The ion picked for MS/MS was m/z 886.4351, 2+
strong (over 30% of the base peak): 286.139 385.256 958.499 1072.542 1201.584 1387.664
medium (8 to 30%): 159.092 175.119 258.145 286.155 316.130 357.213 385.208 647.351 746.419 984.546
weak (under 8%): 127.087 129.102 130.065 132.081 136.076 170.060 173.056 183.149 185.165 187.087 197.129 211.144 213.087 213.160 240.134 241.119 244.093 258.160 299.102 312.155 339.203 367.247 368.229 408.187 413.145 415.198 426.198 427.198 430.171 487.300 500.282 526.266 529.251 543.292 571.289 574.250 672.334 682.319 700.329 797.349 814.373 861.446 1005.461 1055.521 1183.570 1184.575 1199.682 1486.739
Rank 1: N[Deamidated]GIVWENPDVFDPLR
How sure: 0.99
PTMs: deamidation on N1
Elemental formula: C81H118N20O25
Monoisotopic mass: 1770.8577 Da
Error: -1.2 ppm
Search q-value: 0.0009
Matched peaks: Imm-W at 159.092; b2 at 173.056; y1 at 175.119; internal PL-28 at 183.149; internal IV-28 at 185.165; internal PL at 211.144; internal PD at 213.087; internal IV at 213.160; internal EN at 244.093; a3 at 258.145; internal VW-28 at 258.160; b3 at 286.139; internal VW at 286.155; internal PDV at 312.155; internal WE at 316.130; a4 at 357.213; y3-18 at 367.247; y3-17 at 368.229; b4 at 385.208; y3 at 385.256; internal VWE at 415.198; internal NPDV at 426.198; internal WEN at 430.171; y4 at 500.282; a5 at 543.292; b5 at 571.289; internal PDVFD at 574.250; y5 at 647.351; a6 at 672.334; b6-18 at 682.319; b6 at 700.329; y6 at 746.419; b7-17 at 797.349; b7 at 814.373; y7 at 861.446; y8 at 958.499; y9-17 at 1055.521; y9 at 1072.542; y10-18 at 1183.570; y10-18 13C at 1184.575; y10 at 1201.584; y11 at 1387.664; y12 at 1486.739

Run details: Material from Dicentrarchus labrax was analysed. Recorded for this sample: material: liver; time: 85 days of feeding. Cleaved with trypsin. Instrument: Q Exactive.